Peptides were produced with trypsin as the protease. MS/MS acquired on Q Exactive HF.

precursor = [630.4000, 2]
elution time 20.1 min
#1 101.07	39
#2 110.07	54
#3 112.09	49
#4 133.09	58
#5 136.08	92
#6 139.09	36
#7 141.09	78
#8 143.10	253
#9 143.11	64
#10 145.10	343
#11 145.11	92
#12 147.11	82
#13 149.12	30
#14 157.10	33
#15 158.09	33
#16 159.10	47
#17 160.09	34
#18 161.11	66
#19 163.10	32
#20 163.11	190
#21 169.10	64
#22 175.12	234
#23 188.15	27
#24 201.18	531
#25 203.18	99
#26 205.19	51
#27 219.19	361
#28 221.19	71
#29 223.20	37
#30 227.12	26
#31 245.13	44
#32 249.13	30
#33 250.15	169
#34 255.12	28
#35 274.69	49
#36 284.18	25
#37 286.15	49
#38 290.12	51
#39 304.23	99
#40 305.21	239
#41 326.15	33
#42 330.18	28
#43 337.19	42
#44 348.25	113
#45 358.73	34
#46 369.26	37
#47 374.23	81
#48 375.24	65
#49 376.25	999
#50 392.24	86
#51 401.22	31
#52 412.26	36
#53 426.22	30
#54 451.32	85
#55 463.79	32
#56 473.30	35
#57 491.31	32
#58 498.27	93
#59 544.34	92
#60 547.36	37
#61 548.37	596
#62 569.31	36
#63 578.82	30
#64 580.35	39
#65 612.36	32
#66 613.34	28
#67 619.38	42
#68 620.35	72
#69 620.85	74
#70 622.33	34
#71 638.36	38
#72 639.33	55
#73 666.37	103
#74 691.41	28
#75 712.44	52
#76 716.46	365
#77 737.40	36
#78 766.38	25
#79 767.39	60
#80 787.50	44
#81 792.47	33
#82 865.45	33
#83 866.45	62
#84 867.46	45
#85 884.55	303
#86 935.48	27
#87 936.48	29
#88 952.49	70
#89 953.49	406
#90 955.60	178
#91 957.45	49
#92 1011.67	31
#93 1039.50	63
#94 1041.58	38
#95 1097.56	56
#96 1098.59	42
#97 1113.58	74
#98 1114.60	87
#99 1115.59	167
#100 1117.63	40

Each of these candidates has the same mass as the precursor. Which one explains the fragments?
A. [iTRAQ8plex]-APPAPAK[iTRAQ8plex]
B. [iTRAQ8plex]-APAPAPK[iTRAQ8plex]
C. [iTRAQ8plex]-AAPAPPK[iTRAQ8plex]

Final answer: B, [iTRAQ8plex]-APAPAPK[iTRAQ8plex]. Ion matches (b and y): 5 for A, 10 for B and 8 for C.

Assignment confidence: 85%
Fragment matches: [(305.21, "cleaved tag"), (337.19, "PAPA internal"), (348.25, "a1"), (358.73, "y4++"), (376.25, "b1"), (451.32, "y1"), (473.30, "b2"), (544.34, "b3"), (548.37, "y2"), (712.44, "b5"), (716.46, "y4"), (787.50, "y5"), (884.55, "y6")]